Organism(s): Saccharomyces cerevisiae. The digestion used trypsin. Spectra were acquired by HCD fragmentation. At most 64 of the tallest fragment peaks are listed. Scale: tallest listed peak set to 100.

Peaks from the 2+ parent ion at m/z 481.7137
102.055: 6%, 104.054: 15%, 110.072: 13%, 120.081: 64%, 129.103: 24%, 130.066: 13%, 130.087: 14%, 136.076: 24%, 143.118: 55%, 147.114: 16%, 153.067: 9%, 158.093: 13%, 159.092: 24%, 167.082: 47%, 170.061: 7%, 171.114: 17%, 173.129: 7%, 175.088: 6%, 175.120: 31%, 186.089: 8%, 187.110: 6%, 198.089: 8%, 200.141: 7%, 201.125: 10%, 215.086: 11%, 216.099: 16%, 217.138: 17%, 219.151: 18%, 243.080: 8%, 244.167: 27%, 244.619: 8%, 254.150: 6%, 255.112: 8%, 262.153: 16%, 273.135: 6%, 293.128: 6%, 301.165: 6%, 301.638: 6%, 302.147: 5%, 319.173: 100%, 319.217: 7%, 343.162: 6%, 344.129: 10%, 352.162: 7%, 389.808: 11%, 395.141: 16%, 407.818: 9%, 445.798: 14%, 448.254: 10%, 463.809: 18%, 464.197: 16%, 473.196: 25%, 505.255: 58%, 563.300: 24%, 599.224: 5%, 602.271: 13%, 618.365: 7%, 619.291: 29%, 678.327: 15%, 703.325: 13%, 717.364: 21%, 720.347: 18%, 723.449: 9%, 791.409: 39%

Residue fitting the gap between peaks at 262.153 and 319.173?
Subtraction gives 57.020, which matches the residue mass of glycine (G) (57.021).

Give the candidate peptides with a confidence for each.
[Gln->pyro-Glu]-QMTNWGSR, 0.99

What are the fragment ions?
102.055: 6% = ?, 104.054: 15% = imm M, 110.072: 13% = ?, 120.081: 64% = ?, 129.103: 24% = ?, 130.066: 13% = ?, 130.087: 14% = ?, 136.076: 24% = ?, 143.118: 55% = ?, 147.114: 16% = ?, 153.067: 9% = ?, 158.093: 13% = y1-NH3, 159.092: 24% = imm W, 167.082: 47% = ?, 170.061: 7% = ?, 171.114: 17% = ?, 173.129: 7% = ?, 175.088: 6% = ?, 175.120: 31% = y1, 186.089: 8% = ?, 187.110: 6% = ?, 198.089: 8% = ?, 200.141: 7% = ?, 201.125: 10% = ?, 215.086: 11% = a2, 216.099: 16% = ?, 217.138: 17% = ?, 219.151: 18% = ?, 243.080: 8% = b2, 244.167: 27% = ?, 244.619: 8% = y4-NH3^2, 254.150: 6% = ?, 255.112: 8% = ?, 262.153: 16% = y2, 273.135: 6% = ?, 293.128: 6% = ?, 301.165: 6% = y3-H2O, 301.638: 6% = y5-NH3^2, 302.147: 5% = y3-NH3, 319.173: 100% = y3, 319.217: 7% = ?, 343.162: 6% = ?, 344.129: 10% = b3, 352.162: 7% = y6-NH3^2, 389.808: 11% = ?, 395.141: 16% = ?, 407.818: 9% = ?, 445.798: 14% = ?, 448.254: 10% = ?, 463.809: 18% = ?, 464.197: 16% = ?, 473.196: 25% = parent-NH3^2, 505.255: 58% = y4, 563.300: 24% = ?, 599.224: 5% = ?, 602.271: 13% = y5-NH3, 618.365: 7% = ?, 619.291: 29% = ?, 678.327: 15% = ?, 703.325: 13% = y6-NH3, 717.364: 21% = ?, 720.347: 18% = y6, 723.449: 9% = ?, 791.409: 39% = ?